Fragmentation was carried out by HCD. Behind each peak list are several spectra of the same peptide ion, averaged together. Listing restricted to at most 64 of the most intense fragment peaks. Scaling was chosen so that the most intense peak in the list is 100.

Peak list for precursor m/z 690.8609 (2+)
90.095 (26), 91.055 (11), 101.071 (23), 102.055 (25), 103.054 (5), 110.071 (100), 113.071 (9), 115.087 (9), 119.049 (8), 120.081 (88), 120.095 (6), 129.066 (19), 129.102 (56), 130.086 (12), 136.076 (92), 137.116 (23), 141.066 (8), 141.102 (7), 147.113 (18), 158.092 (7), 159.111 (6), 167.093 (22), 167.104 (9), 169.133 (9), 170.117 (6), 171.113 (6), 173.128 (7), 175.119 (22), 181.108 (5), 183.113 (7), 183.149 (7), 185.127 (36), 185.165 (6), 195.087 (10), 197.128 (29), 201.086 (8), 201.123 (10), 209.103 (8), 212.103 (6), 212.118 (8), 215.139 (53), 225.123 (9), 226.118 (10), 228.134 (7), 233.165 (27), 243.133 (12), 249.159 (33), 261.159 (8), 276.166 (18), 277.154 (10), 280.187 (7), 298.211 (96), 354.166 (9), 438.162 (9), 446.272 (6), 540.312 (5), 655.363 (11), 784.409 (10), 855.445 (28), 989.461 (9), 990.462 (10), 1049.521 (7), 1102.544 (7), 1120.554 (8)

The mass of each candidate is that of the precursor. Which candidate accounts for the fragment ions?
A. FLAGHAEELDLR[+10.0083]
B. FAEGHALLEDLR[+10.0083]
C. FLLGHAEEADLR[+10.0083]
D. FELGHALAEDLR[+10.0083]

A
Counting the matched b and y ions gives 8 for A, 3 for B, 4 for C and 2 for D.

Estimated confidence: very strong, 99%
Assignments:
185.127 y1
298.211 y2
655.363 y5
784.409 y6
855.445 y7
1049.521 y9
1120.554 y10
261.159 b2
1102.544 y10-H2O
233.165 a2
102.055 immonium E
110.071 immonium H
120.081 immonium F